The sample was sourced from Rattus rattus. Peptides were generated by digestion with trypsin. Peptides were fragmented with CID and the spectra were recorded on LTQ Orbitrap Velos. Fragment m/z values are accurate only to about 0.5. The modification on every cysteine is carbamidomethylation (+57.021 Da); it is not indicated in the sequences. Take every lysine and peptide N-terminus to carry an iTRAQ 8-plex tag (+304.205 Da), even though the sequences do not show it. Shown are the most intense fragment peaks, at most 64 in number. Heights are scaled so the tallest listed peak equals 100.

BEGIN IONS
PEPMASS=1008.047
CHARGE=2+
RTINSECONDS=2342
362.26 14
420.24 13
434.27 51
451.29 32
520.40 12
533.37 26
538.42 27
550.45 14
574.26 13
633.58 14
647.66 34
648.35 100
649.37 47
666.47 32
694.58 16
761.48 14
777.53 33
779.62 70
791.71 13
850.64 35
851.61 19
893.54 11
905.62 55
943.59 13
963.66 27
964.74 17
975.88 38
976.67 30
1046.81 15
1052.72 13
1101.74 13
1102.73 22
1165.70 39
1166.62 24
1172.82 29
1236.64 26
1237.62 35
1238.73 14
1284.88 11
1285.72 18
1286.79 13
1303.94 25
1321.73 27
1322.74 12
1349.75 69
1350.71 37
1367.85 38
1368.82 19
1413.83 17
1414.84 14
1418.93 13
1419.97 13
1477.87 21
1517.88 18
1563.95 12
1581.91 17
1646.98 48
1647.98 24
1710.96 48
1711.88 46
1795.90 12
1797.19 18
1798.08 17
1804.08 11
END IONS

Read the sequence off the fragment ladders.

For the precursor at m/z 1008.047 in charge state 2+, the neutral mass is 2014.079 Da.

y fragments, read from the C-terminus, starting with one water and one proton (19.018):
y1 451.29: +432.27 = K(+304.21)
y2 538.42: +87.13 = S
y3 666.47: +128.05 = Q
y4 779.62: +113.15 = L/I
y5 850.64: +71.02 = A
y6 963.66: +113.02 = L/I
y8 1238.73: +275.07 = a gap that could be C(+57.02) + D, or F + Q, or M(+15.99) + Q
y9 1367.85: +129.12 = E
y11 1581.91: +214.06 = a gap that could be D + V, or L/I + T
MH+ minus the last y ion: 433.18 = E with the terminal +304.21

The b series goes from the N-terminus, and its starting value is a proton (1.007):
b1 434.27: +433.26 = E with the terminal +304.21
b2 533.37: +99.10 = V
b3 648.35: +114.98 = D
b4 777.53: +129.18 = E
b5 905.62: +128.09 = Q
b7 1165.70: +260.08 = a gap that could be E + M, or F + L/I, or L/I + M(+15.99), or P + Y
b8 1236.64: +70.94 = A
b9 1349.75: +113.11 = L/I
b10 1477.87: +128.12 = Q
MH+ minus water minus the last b ion: 519.21 = a gap that could be K(+304.21) + S

Between the cleavages of b 905.62 and y 963.66, by the precursor mass: 146.81 = tentatively F, or M(+15.99)

What the steps support is EVDEQ(146.81 Da)LALQSK; they leave the rest open. Each L may be isoleucine.

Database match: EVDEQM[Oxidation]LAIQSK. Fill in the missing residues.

146.81: M[Oxidation], 147.035 by calculation
Whole peptide: calculated 2014.087 Da, measured 2014.079.

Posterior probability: 99%
Ion assignments:
m/z 434.27: b1
m/z 451.29: y1
m/z 520.40: y2-H2O
m/z 533.37: b2
m/z 538.42: y2
m/z 648.35: b3
m/z 649.37: b3 iso1
m/z 666.47: y3
m/z 761.48: y4-H2O
m/z 777.53: b4
m/z 779.62: y4
m/z 791.71: y11²⁺
m/z 850.64: y5
m/z 851.61: y5 iso1
m/z 905.62: b5
m/z 963.66: y6
m/z 964.74: y6 iso1
m/z 1165.70: b7
m/z 1166.62: b7 iso1
m/z 1236.64: b8
m/z 1238.73: y8
m/z 1321.73: a9
m/z 1349.75: b9
m/z 1350.71: b9 iso1
m/z 1367.85: y9
m/z 1368.82: y9 iso1
m/z 1477.87: b10
m/z 1563.95: y11-H2O
m/z 1581.91: y11